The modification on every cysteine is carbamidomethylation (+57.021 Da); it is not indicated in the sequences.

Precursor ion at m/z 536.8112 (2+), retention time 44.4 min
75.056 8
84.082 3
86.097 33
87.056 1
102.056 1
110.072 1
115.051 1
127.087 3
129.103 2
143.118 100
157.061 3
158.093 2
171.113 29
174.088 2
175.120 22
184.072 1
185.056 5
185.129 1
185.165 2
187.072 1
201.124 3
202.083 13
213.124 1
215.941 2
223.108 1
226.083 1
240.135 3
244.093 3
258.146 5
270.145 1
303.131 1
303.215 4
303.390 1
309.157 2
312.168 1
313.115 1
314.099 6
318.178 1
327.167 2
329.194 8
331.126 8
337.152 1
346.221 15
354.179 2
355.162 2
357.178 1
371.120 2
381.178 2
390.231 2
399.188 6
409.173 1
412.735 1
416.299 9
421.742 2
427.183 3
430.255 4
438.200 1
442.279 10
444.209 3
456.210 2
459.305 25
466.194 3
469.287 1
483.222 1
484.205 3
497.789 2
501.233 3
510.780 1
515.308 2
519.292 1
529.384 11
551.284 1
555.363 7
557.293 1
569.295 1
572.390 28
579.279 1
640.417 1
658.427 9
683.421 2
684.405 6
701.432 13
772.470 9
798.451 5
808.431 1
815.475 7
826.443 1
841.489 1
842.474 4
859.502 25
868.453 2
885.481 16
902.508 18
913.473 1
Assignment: KENEILK(+43.01)R
Confidence in the match: strong
Also possible: n/a
Mods: carbamylation on K7
Theoretical neutral mass: 1071.6037 Da
Error: +3.9 ppm
Protein match: Proteasome-activating nucleotidase (pan, Q6LWR0)
Location: 53-60
Observed mass: 1071.608 Da
Order taken from the database: K1-E2
Assignments: 175.120: y1; 346.221: y2; 459.305: y3; 572.390: y4; 701.432: y5; 815.475: y6; 258.146: b2; 501.233: b4; 158.093: y1-NH3; 329.194: y2-NH3; 442.279: y3-NH3; 555.363: y4-NH3; 683.421: y5-H2O; 684.405: y5-NH3; 798.451: y6-NH3; 240.135: b2-H2O; 354.179: b3-H2O; 355.162: b3-NH3; 483.222: b4-H2O; 484.205: b4-NH3; 357.178: internal NEI; 84.082: immonium K-NH3; 86.097: immonium L/I; 87.056: immonium N; 102.056: immonium E

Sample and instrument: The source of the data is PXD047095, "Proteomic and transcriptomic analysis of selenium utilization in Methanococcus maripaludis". The sample originates from Methanococcus maripaludis. Experimental condition: strain: JJ (DSM 2067); genome: CP026606; material: cells; medium: McSe medium. Digestion: trypsin. Fragmentation was carried out by HCD, with Q Exactive as the instrument.